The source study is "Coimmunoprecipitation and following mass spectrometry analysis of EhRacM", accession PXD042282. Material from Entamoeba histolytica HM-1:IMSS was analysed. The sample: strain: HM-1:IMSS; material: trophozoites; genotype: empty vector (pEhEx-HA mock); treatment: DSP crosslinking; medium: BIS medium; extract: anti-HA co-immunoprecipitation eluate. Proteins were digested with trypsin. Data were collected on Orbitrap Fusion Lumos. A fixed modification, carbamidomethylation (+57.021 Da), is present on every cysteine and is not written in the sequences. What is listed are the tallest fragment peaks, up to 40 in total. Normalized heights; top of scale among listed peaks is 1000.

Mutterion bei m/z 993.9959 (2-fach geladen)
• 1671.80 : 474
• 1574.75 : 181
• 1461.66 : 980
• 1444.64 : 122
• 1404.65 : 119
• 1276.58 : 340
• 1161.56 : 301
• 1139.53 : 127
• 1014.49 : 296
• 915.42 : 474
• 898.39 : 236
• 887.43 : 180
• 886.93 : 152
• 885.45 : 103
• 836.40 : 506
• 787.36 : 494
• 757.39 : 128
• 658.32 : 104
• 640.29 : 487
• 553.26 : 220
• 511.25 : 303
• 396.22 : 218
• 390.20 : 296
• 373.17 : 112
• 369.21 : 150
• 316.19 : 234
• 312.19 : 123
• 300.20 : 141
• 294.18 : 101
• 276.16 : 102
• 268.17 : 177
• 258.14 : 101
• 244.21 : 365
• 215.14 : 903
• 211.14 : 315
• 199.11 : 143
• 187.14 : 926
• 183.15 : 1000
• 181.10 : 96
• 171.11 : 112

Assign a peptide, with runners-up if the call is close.
TLTPIGQDFVQFSYNEK
Probability: 99%

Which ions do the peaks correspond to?
y2 at 276.16, y3 at 390.20, y4 at 553.26, y5 at 640.29, y6 at 787.36, y7 at 915.42, y8 at 1014.49, y9 at 1161.56, y10 at 1276.58, y11 at 1404.65, y12 at 1461.66, y13 at 1574.75, y14 at 1671.80, y14^2 at 836.40, y15^2 at 886.93, b2 at 215.14, b3 at 316.19, y2-H2O at 258.14, y3-NH3 at 373.17, y7-NH3 at 898.39, y12-NH3 at 1444.64, a2 at 187.14, int. IG at 171.11, int. TP-H2O at 181.10, int. PI-CO at 183.15, int. TP at 199.11, int. PI at 211.14, int. PIG at 268.17, int. LTP-H2O at 294.18, int. LTP at 312.19, int. TPIG at 369.21, int. PIGQ at 396.22, int. PIGQD at 511.25, int. PIGQDF at 658.32, y15^2+i at 887.43

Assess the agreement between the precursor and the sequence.
Against the calculated m/z of 993.9940, the error is +1.9 ppm.

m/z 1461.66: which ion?
The ion observed at m/z 1461.66 is y12. It represents the last 12 residues (GQDFVQFSYNEK), charge 1+.